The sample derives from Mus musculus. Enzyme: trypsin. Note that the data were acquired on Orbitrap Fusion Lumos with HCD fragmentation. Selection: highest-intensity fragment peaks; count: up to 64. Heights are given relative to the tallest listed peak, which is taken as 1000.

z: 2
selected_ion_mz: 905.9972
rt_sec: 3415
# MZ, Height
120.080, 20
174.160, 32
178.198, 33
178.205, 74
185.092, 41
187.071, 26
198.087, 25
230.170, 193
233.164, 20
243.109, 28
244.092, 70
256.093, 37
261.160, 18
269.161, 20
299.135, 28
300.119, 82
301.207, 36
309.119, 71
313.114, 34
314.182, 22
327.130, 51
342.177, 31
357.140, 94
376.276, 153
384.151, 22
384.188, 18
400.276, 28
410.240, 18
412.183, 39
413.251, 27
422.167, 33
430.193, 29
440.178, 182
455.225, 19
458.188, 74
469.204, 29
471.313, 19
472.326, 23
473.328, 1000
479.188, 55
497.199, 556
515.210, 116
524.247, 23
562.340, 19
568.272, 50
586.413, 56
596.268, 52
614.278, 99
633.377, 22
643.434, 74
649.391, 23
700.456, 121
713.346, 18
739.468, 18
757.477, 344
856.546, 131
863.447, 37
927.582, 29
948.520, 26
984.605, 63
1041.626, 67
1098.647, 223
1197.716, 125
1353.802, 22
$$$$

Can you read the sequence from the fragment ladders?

A precursor at m/z 905.9972 with charge 2+ means a neutral mass of 1809.980 Da.

Here is the y series, read from the C-terminus and starting from water plus a proton (19.018):
y1 376.276: +357.258 = K(+229.16)
y2 473.328: +97.052 = P
y3 586.413: +113.085 = L/I
y4 643.434: +57.021 = G
y5 700.456: +57.022 = G
y6 757.477: +57.021 = G
y7 856.546: +99.069 = V
y8 927.582: +71.036 = A
y9 984.605: +57.023 = G
y10 1041.626: +57.021 = G
y11 1098.647: +57.021 = G
y12 1197.716: +99.069 = V
y? 1353.802: +156.086 = a gap that could be R, or G + V
From the last y ion to the whole peptide (MH+): 457.19 = unidentified residues

b ladder, read from the N-terminal end, beginning with a proton (1.007):
b2 185.092: +184.085 = a gap that could be P + S
b3 300.119: +115.027 = D
b4 357.140: +57.021 = G
b5 458.188: +101.048 = T
b6 515.210: +57.022 = G
b7 614.278: +99.068 = V
b8 713.346: +99.068 = V

So far the sequence reads [184.085 Da]DGTGVVGGGAVGGGLPK[+229.1629], with masses in place of the unread parts. L = Leu or Ile.

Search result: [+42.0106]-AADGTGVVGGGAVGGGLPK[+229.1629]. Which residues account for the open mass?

184.085 = [+42.0106]-AA (calculated 184.085)
Its calculated mass is 1809.979 Da, and the precursor gives 1809.980.

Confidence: 99%
Peak labels:
376.276 y1 +K[+229.1629]
473.328 y2 +P
586.413 y3 +L
643.434 y4 +G
700.456 y5 +G
757.477 y6 +G
856.546 y7 +V
927.582 y8 +A
984.605 y9 +G
1041.626 y10 +G
1098.647 y11 +G
1197.716 y12 +V
1353.802 y14 +GV
185.092 b2 +[+42.0106]-AA
300.119 b3 +D
357.140 b4 +G
458.188 b5 +T
515.210 b6 +G
614.278 b7 +V
713.346 b8 +V
440.178 b5-H2O
497.199 b6-H2O
596.268 b7-H2O
430.193 a5
187.071 internal AD
243.109 internal GGGA
244.092 internal ADG
230.170 cleaved tag